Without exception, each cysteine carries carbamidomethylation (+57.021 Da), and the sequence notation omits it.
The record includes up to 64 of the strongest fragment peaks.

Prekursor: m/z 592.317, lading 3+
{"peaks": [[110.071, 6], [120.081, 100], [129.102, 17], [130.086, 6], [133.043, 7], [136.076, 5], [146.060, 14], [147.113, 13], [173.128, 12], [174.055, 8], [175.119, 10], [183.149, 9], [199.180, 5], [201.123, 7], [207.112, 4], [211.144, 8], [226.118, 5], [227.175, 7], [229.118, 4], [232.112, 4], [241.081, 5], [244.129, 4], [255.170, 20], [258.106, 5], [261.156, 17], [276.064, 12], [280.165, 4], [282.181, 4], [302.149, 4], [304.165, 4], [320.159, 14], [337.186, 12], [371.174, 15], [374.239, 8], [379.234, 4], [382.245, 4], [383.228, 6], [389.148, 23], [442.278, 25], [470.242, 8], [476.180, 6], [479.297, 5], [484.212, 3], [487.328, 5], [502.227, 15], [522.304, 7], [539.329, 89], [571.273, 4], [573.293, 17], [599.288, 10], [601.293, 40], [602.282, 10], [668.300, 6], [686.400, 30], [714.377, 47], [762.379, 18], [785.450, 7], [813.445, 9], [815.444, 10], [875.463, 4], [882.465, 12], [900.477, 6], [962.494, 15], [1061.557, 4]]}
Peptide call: REESVIVSLCDLLNK
Assignment confidence: confident
Molecular formula: C75H131N21O26S | Calculated mass: 1773.9295 Da | Matched intensity: 35% | Precursor neutral mass: 1773.929 Da | Residues the ladder does not order: R1-S4, C10-D11
Peak identities:
147.113: y1
261.156: y2
374.239: y3
487.328: y4
762.379: y6
875.463: y7
962.494: y8
1061.557: y9
502.227: b4
601.293: b5
714.377: b6
813.445: b7
900.477: b8
129.102: y1-H2O
130.086: y1-NH3
244.129: y2-NH3
484.212: b4-H2O
882.465: b8-H2O
785.450: a7
389.148: LCD internal
476.180: SLCD internal
133.043: Imm-C(cam)

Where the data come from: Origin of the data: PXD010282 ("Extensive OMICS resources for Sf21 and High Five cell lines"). Species in the dataset: Spodoptera frugiperda and Trichoplusia ni. Recorded for this sample: strain: Sf21; material: cells; extract: tryptic peptides, high pH reversed-phase prefractionated; method: MaxQuant Andromeda peak list, HCD FTMS. For digestion, trypsin was used. Fragment peaks have been charge-reduced to 1+ wherever their charge could be determined.